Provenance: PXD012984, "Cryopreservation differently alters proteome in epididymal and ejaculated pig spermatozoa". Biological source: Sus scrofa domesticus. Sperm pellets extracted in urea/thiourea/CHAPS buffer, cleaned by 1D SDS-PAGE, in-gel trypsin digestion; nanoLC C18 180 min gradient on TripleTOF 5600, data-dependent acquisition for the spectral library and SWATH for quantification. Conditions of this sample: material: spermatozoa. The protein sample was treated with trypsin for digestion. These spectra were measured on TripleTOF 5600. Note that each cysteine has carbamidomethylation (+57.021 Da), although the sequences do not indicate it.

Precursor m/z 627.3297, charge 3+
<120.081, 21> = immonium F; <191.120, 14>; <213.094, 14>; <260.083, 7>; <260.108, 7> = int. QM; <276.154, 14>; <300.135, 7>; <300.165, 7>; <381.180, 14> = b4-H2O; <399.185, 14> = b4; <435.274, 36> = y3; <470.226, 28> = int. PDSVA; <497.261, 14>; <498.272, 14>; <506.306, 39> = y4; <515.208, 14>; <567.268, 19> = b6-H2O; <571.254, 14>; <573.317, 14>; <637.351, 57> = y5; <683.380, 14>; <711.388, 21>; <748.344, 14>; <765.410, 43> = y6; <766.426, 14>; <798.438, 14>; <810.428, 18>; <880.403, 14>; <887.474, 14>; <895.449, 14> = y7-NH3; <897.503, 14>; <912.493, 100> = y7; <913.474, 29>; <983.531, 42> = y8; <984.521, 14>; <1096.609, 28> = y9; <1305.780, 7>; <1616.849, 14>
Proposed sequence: VSPDSVAQLAFQMAFLR
Reliability: 99%
Modified residues: none
Elemental formula: C85H134N22O24S
Error: +0.6 ppm
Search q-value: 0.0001
Residues whose order the peaks leave open: V1-D4, S5-Q8, F15-R17